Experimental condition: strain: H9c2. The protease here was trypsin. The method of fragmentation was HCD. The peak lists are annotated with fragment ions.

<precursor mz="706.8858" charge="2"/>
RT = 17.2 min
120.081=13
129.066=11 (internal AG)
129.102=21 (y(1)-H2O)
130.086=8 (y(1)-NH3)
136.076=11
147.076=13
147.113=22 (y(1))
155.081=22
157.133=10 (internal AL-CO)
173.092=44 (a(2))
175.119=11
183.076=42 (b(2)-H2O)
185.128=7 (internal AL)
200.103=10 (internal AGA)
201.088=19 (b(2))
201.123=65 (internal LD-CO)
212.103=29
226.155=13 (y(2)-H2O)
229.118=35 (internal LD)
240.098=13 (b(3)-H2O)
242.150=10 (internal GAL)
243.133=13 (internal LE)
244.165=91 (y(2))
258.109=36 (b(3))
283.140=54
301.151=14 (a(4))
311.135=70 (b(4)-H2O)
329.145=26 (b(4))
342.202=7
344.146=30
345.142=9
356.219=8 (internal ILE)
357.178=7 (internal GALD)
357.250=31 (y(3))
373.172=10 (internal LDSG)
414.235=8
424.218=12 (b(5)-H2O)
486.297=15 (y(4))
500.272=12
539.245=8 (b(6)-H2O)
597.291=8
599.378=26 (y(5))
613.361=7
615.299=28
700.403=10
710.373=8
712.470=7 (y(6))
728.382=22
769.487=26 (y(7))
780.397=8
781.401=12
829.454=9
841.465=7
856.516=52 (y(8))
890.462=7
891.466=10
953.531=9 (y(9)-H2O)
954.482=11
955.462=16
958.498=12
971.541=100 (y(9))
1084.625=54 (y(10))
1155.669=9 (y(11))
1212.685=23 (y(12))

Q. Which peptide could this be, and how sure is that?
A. EAGALDSGILELPK
Assignment confidence: 0.99
Not ruled out: n/a